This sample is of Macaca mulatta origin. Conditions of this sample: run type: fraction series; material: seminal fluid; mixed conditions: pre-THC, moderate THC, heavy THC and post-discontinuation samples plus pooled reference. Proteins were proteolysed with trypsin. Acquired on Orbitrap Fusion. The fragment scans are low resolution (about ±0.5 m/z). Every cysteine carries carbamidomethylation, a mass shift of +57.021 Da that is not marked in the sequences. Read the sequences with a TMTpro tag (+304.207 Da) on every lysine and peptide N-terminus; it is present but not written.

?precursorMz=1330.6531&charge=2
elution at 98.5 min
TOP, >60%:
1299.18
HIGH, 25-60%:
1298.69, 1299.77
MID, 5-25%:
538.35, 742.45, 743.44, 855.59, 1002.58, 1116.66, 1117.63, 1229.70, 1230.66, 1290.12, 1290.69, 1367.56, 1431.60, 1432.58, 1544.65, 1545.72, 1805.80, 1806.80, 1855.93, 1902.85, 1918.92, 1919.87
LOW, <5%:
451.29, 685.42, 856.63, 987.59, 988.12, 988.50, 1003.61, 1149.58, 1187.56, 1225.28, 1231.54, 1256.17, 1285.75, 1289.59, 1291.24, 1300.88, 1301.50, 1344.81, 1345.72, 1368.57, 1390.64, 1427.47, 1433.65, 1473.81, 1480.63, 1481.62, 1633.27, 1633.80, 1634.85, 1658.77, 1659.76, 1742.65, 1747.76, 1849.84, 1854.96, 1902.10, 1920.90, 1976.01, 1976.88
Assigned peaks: 451.29 [y1], 538.35 [y2], 685.42 [y3], 742.45 [y4], 855.59 [y5], 1002.58 [y6], 1116.66 [y7], 1229.70 [y8], 1344.81 [y9], 1473.81 [y10], 1633.80 [y11], 1747.76 [y12], 1187.56 [b7], 1431.60 [b9], 1544.65 [b10], 1658.77 [b11], 1805.80 [b12], 1918.92 [b13], 1976.01 [b14], 1298.69 [b8-H2O], 743.44 [y4 13C], 856.63 [y5 13C], 1003.61 [y6 13C], 1117.63 [y7 13C], 1230.66 [y8 13C], 1345.72 [y9 13C], 1432.58 [b9 13C], 1545.72 [b10 13C], 1634.85 [y11 13C], 1659.76 [b11 13C], 1806.80 [b12 13C], 1919.87 [b13 13C], 1976.88 [b14 13C]
Ranked matches:
1. LSCM(+15.99)TNCEDINFLGFSK [almost certain, 99%]
Mods: oxidation on M4; Molecular formula: C102[13C]14H184N24[15N]4O36S3; Calculated mass: 2659.2941 Da; Matched intensity: 52%; Backbone bonds with an ion: 12 of 16; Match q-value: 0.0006; Precursor neutral mass: 2659.292 Da; Residues the ladder does not order: L1-T5